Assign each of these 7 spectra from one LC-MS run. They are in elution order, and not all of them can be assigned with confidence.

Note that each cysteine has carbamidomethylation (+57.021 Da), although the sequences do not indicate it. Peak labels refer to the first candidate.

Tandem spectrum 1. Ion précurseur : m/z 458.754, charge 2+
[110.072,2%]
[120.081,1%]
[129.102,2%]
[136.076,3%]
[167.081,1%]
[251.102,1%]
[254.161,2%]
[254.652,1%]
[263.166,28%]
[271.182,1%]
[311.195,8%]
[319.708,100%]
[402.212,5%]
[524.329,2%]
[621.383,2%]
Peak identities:
271.182	y4++
319.708	y5++
524.329	y4-NH3
621.383	y5-NH3
311.195	y5-NH3++
251.102	a2
254.161	internal PR
136.076	Y immonium
Ranking:
  YDPPRRL (0.80)

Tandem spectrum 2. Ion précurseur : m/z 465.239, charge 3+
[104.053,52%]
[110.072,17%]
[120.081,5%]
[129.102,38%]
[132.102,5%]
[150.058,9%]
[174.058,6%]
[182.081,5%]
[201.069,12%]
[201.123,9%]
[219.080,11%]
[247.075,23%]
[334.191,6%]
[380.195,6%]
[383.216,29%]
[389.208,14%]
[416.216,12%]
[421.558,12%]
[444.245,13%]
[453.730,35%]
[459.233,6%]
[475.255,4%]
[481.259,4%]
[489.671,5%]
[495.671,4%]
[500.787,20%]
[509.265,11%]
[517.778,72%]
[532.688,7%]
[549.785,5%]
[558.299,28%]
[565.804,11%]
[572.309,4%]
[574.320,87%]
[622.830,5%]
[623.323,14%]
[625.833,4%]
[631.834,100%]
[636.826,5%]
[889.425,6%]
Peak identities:
389.208	y6++
453.730	y7++
517.778	y8++
574.320	y9++
383.216	y9+++
631.834	y10++
421.558	y10+++
247.075	b2
889.425	y7-NH3
509.265	y8-NH3++
565.804	y9-NH3++
622.830	y10-H2O++
623.323	y10-NH3++
219.080	a2
459.233	prec-H2O+++
104.053	M immonium
120.081	F immonium
Ranking:
  MDLKENQRGRF (0.98)
Explained intensity: 68% | Backbone bonds with an ion: 5 of 10 | Protein match: Transcriptional activator protein Pur-alpha (PURA, Q00577) | Order not shown by the fragments: N6-F11

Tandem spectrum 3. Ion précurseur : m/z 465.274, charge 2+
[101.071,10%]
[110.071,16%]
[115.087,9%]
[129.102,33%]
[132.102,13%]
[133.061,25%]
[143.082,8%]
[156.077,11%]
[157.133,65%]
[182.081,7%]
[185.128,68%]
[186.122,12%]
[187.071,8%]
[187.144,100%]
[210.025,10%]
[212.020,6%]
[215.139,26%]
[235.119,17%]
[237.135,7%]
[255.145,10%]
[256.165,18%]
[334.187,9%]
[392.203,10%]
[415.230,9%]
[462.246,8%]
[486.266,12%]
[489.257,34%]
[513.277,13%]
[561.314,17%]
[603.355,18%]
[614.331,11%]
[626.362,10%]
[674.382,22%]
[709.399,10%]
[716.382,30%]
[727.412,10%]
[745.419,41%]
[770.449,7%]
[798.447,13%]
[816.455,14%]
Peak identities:
132.102	y1
674.382	y7
745.419	y8
816.455	y9
185.128	b2
256.165	b3
798.447	b9
727.412	y8-H2O
157.133	a2
770.449	a9
415.230	internal KSAQ
101.071	Q immonium
Ranking:
  LAAAGKSAQL (0.95)
Explained intensity: 37% | Backbone bonds with an ion: 4 of 9 | Protein match: NADH-ubiquinone oxidoreductase chain 5 (MT-ND5, P03915) | Order not shown by the fragments: A4-Q9

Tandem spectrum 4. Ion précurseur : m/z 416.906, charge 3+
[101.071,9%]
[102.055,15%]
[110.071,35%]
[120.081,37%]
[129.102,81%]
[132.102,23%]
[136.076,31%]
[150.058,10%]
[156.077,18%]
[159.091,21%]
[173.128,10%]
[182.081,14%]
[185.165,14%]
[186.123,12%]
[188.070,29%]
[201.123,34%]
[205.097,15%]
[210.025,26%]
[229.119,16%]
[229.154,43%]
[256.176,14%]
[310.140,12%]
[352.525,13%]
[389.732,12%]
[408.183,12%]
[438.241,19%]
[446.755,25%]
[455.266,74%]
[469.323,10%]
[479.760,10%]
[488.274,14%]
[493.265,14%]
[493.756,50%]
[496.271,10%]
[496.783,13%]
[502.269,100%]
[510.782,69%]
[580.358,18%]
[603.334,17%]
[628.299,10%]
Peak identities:
132.102	y1
229.154	y2
469.323	b4
389.732	b7++
446.755	b8++
510.782	b9++
438.241	b8-NH3++
502.269	b9-NH3++
310.140	internal PPD
101.071	Q immonium
Ranking:
  ARLKPPDNQPL (0.95)
Explained intensity: 32% | Backbone bonds with an ion: 5 of 10 | Protein match: Ribosomal protein S6 kinase alpha-5 (RPS6KA5, O75582) | Order not shown by the fragments: A1-K4, P5-D7

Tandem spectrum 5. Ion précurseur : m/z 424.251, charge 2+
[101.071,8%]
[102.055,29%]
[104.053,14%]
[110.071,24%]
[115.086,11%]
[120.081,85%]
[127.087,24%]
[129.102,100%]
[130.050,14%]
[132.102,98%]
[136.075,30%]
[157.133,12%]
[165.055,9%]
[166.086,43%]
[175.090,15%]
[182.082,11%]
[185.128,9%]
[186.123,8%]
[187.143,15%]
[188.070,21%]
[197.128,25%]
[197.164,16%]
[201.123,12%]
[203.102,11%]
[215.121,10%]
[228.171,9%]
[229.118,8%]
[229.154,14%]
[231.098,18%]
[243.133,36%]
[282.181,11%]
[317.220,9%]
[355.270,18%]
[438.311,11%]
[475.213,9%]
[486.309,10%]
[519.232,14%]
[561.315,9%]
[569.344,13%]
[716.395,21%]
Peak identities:
132.102	y1
355.270	b3
486.309	b4
716.395	b6
243.133	y2-H2O
475.213	y4-H2O
569.344	b5-H2O
102.055	E immonium
104.053	M immonium
Ranking:
  KILMTEL (0.45)

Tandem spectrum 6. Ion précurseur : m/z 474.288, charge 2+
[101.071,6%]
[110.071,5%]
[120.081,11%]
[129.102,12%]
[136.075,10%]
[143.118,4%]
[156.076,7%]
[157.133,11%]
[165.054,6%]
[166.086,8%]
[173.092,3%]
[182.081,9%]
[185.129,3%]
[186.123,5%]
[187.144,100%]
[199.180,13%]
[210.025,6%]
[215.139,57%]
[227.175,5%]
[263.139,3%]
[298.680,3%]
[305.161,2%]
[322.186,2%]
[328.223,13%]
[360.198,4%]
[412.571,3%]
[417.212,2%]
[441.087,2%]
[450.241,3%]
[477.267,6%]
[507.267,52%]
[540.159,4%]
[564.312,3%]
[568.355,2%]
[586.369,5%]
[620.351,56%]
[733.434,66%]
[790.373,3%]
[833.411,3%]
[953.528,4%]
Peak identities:
166.086	y1
322.186	y2
450.241	y3
507.267	y4
620.351	y5
733.434	y6
215.139	b2
328.223	b3
305.161	y2-NH3
187.144	a2
199.180	internal LL-CO
227.175	internal LL
101.071	Q immonium
120.081	F immonium
Ranking:
  TLLLGQRF (0.98)
Explained intensity: 76% | Backbone bonds with an ion: 6 of 7 | Protein match: Epoxide hydrolase 1 (EPHX1, P07099) | Order not shown by the fragments: T1-L2

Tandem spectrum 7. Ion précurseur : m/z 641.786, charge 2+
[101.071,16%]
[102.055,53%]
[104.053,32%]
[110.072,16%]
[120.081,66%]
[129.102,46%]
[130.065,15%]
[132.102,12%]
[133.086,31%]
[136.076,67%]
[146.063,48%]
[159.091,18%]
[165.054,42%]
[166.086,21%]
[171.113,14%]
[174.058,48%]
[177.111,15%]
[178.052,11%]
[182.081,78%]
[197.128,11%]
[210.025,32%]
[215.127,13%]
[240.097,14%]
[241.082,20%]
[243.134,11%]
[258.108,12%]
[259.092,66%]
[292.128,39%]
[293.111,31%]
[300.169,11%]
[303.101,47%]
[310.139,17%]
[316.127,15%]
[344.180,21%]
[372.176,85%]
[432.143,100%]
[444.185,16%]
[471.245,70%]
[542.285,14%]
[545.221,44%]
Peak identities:
182.081	y1
310.139	y2
174.058	b1
303.101	b2
432.143	b3
545.221	b4
292.128	y2-H2O
293.111	y2-NH3
146.063	a1
372.176	internal EEL
444.185	internal WEQ
101.071	Q immonium
102.055	E immonium
104.053	M immonium
136.076	Y immonium
159.091	W immonium
Ranking:
  [Acetyl]-MEELIWEQY (0.98)
Explained intensity: 55% | Backbone bonds with an ion: 6 of 8 | Protein match: Tight junction protein 2 (TJP2, Q9UDY2) | Order not shown by the fragments: I5-E7

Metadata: The sample comes from Homo sapiens. The proteins underwent chymotrypsin digestion. Instrument used: Q Exactive Plus. Fragmentation used: HCD.